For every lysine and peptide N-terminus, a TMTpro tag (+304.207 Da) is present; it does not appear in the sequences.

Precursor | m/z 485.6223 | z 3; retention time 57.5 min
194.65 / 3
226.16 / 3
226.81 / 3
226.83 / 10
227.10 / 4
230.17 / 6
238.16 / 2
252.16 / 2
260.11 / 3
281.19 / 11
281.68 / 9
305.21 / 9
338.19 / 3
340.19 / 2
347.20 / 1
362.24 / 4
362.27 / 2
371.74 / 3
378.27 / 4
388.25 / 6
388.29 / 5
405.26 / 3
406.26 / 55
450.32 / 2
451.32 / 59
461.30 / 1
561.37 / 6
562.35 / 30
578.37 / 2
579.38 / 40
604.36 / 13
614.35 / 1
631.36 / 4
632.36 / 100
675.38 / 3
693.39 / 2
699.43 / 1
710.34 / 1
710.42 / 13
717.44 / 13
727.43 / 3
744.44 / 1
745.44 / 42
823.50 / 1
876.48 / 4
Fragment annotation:
226.16 y1 2+
227.10 int(PE)
260.11 int(MQ)
281.68 y2-NH3 2+
305.21 cleaved tag
340.19 int(PEL)
347.20 y3-NH3 2+
378.27 a1
406.26 b1
451.32 y1
561.37 y2-H2O
562.35 y2-NH3
579.38 y2
604.36 a3
614.35 b3-H2O
632.36 b3
693.39 y3-NH3
710.42 y3
717.44 a4
727.43 b4-H2O
745.44 b4
823.50 y4
876.48 b5
Leading candidate: TPELMQK
Posterior probability: 99%
Lower-ranked matches: nothing close
Modifications: only the fixed ones | Molecular formula: C52[13C]14H113N11[15N]4O18S | Precursor mass error: -0.6 ppm | Intensity explained: 85% | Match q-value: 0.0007 | Neutral mass: 1453.845 Da | Order not shown by the fragments: P2-E3

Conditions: The peptides come from proteins digested with trypsin. The experiment used Orbitrap Fusion Lumos as its mass spectrometer.